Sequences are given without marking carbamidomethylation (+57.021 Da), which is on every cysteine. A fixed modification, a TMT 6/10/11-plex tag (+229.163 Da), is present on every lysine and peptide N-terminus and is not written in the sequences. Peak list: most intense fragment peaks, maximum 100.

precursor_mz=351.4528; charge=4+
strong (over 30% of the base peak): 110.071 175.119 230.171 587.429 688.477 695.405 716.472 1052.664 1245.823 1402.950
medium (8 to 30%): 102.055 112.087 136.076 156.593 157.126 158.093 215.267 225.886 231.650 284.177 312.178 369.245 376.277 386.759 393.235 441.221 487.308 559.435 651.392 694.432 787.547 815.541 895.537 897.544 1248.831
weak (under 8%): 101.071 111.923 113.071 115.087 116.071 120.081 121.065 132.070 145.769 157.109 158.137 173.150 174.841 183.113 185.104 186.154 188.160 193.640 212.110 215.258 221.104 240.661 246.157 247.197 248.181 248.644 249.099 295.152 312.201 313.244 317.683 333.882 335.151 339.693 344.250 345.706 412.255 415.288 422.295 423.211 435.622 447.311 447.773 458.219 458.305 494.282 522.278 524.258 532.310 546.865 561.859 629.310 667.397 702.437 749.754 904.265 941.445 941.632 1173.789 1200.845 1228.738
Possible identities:
1) KEVM(ox)EHR | 99%
Modified residues: oxidation on M4; Elemental formula: C54[13C]8H105N15[15N]2O17S; Calculated mass: 1401.7804 Da; Error: +1.2 ppm; Backbone bonds with an ion: 6 of 6; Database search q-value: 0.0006
Fragment assignments: E immonium (102.055), H immonium (110.071), R-NH3 immonium (112.087), y2^2 (156.593), y1-H2O (157.109), y1-NH3 (158.093), y1 (175.119), y3-H2O^2 (212.110), whole tag (230.171), y2-NH3 (295.152), y2 (312.178), y3-H2O (423.211), y3 (441.221), y4-CH4SO (524.258), a1 (559.435), b1 (587.429), a2 (688.477), b2 (716.472), a3 (787.547), b3 (815.541)

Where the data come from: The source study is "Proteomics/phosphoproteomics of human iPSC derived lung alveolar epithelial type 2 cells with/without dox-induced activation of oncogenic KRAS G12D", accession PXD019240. Sample source (organism): Homo sapiens. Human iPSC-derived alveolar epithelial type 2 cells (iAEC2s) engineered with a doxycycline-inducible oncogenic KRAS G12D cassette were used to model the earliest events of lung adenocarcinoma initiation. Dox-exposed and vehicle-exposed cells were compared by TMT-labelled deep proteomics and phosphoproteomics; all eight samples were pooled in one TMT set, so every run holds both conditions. Recorded for this sample: strain: iPSC line with NKX2-1 GFP and SFTPC tdTomato reporters; material: iPSC-derived alveolar epithelial type 2 cells; genotype: doxycycline-inducible KRAS G12D in AAVS1; extract: whole proteome; tmt mix: doxycycline vs vehicle. Proteins were proteolysed with trypsin. Spectra from Q Exactive HF-X. Processing: isotope clusters collapsed and converted to charge 1; other peaks left as measured.